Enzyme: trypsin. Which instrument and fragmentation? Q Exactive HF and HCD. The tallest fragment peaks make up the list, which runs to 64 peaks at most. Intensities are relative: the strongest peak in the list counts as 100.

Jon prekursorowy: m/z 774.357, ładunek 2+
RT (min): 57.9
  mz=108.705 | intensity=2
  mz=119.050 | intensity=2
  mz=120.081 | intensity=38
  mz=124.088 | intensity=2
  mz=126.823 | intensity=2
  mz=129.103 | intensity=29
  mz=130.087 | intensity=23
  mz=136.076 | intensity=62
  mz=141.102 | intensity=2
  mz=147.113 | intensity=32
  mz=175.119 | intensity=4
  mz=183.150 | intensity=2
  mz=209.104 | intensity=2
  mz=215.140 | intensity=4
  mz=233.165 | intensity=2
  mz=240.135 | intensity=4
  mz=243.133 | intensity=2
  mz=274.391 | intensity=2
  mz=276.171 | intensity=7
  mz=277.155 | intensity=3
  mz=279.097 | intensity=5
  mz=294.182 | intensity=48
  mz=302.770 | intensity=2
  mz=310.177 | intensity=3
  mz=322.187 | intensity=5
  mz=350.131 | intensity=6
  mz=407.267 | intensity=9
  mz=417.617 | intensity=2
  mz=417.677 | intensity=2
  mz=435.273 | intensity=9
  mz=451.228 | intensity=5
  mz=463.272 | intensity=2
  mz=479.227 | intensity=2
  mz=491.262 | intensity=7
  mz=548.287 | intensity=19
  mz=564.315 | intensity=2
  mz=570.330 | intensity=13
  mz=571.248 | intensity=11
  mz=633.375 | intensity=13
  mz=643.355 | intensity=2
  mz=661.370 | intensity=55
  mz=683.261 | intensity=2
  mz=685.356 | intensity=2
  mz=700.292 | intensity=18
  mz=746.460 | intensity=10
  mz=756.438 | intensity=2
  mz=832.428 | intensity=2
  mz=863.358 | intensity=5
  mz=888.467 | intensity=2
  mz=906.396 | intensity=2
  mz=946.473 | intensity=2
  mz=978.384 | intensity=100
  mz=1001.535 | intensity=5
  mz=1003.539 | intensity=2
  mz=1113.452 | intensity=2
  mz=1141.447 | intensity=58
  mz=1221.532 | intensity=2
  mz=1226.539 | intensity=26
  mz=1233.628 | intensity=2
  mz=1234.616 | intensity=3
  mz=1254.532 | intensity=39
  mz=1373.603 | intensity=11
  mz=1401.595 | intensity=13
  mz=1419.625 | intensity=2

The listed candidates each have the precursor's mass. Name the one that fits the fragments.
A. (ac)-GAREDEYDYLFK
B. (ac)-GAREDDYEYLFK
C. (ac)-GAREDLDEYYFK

A

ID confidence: near certain, 99%
Assigned peaks: 120.081 imm(F); 129.103 y1-H2O; 130.087 y1-NH3; 136.076 imm(Y); 147.113 y1; 276.171 y2-H2O; 277.155 y2-NH3; 279.097 int YD; 294.182 y2; 407.267 y3; 570.330 y4; 571.248 b5; 683.261 b6-NH3; 685.356 y5; 700.292 b6; 863.358 b7; 978.384 b8; 1113.452 a9; 1141.447 b9; 1221.532 y9; 1226.539 a10; 1254.532 b10; 1373.603 a11; 1401.595 b11